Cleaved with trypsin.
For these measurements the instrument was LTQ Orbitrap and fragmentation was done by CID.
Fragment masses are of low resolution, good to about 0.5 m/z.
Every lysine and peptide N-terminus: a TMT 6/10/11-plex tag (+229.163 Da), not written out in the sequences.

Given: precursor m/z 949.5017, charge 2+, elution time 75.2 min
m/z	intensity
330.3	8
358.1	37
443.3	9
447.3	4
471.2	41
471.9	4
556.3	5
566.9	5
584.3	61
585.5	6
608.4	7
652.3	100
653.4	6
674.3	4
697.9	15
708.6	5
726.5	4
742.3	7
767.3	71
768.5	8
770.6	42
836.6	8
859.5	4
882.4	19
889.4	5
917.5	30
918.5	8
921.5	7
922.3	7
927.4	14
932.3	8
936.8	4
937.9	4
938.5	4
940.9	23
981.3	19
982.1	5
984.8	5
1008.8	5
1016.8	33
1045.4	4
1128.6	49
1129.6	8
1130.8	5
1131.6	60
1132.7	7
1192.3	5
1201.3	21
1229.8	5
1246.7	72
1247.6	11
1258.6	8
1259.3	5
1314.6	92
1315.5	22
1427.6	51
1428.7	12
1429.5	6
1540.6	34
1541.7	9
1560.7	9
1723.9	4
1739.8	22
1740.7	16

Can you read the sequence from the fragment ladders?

Precursor at m/z 949.5017 and 2+, hence neutral mass 1896.989 Da.

The y-ion series, read from the C-terminus, with a start of 19.018 (water plus a proton):
y? 652.3: +633.3 = a gap of unknown composition
y? 767.3: +115.0 = D
y? 882.4: +115.1 = D
y? 981.3: +98.9 = V
y? 1128.6: +147.3 = F
y? 1314.6: +186.0 = W
y? 1427.6: +113.0 = L/I
y? 1540.6: +113.0 = L/I
Spacing between the final y ion and MH+: 357.4 = Q with the terminal +229.16

b ladder, read from the N-terminal end, beginning with a proton (1.007):
b1 358.1: +357.1 = Q with the terminal +229.16
b2 471.2: +113.1 = L/I
b3 584.3: +113.1 = L/I
b5 917.5: +333.2 = a gap, perhaps F + W, or M(+15.99) + W
b7 1131.6: +214.1 = a gap, perhaps D + V, or L/I + T
b8 1246.7: +115.1 = D
b? 1560.7: +314.0 = a gap, perhaps Q + W
b? 1723.9: +163.2 = Y
Last b -> MH+ - H2O (whole peptide): 156.1 = R

Partial sequence: QLLWFVDD(314.0 Da)YR. Leu and Ile weigh the same, so both are written L.

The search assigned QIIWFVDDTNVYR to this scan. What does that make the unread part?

314.0 = TNV (calculated 314.159)
Whole peptide: calculated 1896.994 Da, measured 1896.989.

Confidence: almost certain
Fragment matches: a1 330.3, b1 358.1, a2 443.3, b2 471.2, a3 556.3, b3 584.3, b3 iso1 585.5, y5 652.3, y5 iso1 653.4, a4 742.3, y6 767.3, y6 iso1 768.5, b4 or y12++ 770.6, y7 882.4, a5 889.4, b5 917.5, b5 iso1 918.5, y8 981.3, y9 1128.6, y9 iso1 1129.6, b7 1131.6, b7 iso1 1132.7, b8 1246.7, b8 iso1 1247.6, y10 1314.6, y10 iso1 1315.5, y11 1427.6, y11 iso1 1428.7, y12 1540.6, y12 iso1 1541.7, b11 1560.7, b12 1723.9